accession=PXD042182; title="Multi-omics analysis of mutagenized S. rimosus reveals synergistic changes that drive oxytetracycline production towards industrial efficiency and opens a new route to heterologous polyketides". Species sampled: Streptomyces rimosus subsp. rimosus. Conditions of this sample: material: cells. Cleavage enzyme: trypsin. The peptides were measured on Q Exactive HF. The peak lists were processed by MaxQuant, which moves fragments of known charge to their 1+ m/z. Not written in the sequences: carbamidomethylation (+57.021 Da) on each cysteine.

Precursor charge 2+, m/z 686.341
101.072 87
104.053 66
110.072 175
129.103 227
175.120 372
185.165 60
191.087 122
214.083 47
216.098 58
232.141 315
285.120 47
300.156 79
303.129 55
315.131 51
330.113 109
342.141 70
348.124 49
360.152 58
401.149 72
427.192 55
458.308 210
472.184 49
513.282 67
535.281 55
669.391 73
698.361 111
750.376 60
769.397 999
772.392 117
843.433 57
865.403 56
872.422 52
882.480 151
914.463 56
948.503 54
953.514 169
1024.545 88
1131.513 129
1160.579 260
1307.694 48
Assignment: ESMAALPHTSTAR
Probability: 99%
PTMs: none; Chemical formula: C56H94N18O20S; Theoretical neutral mass: 1370.6612 Da; Explained intensity: 48%; Protein match: Transcriptional regulatory protein LiaR (liaR1, A0ABY3YTB6); Position in protein: 135-147; Species: Streptomyces rimosus; Precursor neutral mass: 1370.667 Da; Order not shown by the fragments: E1-M3, P7-H8, T9-A12
Fragment matches: 104.05 (imm M), 110.07 (imm H), 175.12 (y1), 330.11 (b3-H2O), 348.12 (b3), 401.15 (b4-H2O), 427.19 (int(HTST)), 472.18 (b5-H2O), 535.28 (y5), 769.40 (y7), 882.48 (y8), 953.51 (y9), 1024.55 (y10)